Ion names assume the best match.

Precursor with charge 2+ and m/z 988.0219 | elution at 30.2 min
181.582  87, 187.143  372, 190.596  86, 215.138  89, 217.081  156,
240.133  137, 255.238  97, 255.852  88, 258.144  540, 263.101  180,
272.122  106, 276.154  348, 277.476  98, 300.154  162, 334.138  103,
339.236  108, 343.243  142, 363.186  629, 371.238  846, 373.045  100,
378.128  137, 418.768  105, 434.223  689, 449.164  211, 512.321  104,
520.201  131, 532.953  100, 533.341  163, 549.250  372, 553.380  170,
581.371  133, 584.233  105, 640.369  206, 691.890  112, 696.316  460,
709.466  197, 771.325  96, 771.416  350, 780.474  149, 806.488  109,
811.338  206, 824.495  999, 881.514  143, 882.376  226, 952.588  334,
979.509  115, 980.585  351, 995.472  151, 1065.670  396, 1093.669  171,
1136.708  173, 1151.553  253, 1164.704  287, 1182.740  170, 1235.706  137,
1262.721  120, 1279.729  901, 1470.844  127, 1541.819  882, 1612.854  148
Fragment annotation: 187.143: a2, 215.138: b2, 217.081: internal SE, 258.144: y2-18, 263.101: internal DF, 272.122: internal DGV, 276.154: y2, 300.154: internal IAD, 334.138: internal ADF, 339.236: internal PLK, 343.243: a3, 363.186: y3, 371.238: b3, 378.128: internal DFD, 434.223: y4, 449.164: internal ADFD, 549.250: y5, 553.380: a5, 581.371: b5, 640.369: b12^2, 696.316: y6, 709.466: b6, 771.416: b14^2, 806.488: b7-18, 811.338: y7, 824.495: b7, 881.514: b8, 882.376: y8, 952.588: a9, 979.509: parent-17^2, 980.585: b9, 995.472: y9, 1065.670: a10, 1093.669: b10, 1136.708: a11, 1151.553: y11, 1164.704: b11, 1279.729: b12, 1541.819: b14, 1612.854: b15
Matches: {"TIRPLKDGVIADFDASEK": 0.99}
Modifications: none
Chemical formula: C87H143N23O29
Mass error: -6.6 ppm
Share of listed intensity explained: 84%
Protein match: Cell shape-determining protein MreB (mreB, A5FJX8)
Position in protein: 59-76
Protein's organism: Flavobacterium johnsoniae
Observed mass: 1974.029 Da
Order not shown by the fragments: T1-I2, P4-L5, E17-K18

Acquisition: organism=Flavobacterium johnsoniae UW101. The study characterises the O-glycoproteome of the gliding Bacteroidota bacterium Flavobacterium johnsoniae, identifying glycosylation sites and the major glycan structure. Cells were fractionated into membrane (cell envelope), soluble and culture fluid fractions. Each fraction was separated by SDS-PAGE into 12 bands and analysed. The sample: strain: UW101; material: soluble fraction; extract: SDS-PAGE gel bands, trypsin digest. Cleavage enzyme: trypsin. What were the spectra measured on? Orbitrap Fusion Lumos.